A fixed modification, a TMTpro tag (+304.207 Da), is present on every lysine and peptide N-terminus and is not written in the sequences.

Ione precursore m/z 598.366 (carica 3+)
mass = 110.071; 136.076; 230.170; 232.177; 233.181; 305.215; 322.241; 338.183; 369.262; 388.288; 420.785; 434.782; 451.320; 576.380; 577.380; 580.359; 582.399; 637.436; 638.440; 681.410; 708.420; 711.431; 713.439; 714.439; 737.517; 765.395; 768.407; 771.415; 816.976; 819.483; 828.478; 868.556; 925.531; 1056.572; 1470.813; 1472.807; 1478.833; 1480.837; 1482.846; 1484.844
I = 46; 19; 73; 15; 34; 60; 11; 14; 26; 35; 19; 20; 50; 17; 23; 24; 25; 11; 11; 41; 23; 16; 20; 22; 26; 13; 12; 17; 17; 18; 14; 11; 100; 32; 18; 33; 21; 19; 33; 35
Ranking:
#1 KMPFTEK (99%)
Mods: only the fixed ones
Matched intensity: 38%
Bonds covered: 6 of 6
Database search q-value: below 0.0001
Protein match: X-ray repair cross-complementing protein 6 (XRCC6, P12956)
Protein positions: 445-451
Species: Homo sapiens
Measured neutral mass: 1792.076 Da
Interpreted peaks: 305.215 tag ion, 369.262 b1 2+, 434.782 b2 2+, 451.320 y1, 580.359 y2, 681.410 y3, 737.517 b1, 828.478 y4, 868.556 b2, 925.531 y5, 1056.572 y6

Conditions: The sample is from Homo sapiens. Cleavage enzyme: trypsin. Fragmentation: HCD; instrument: Orbitrap Exploris 480.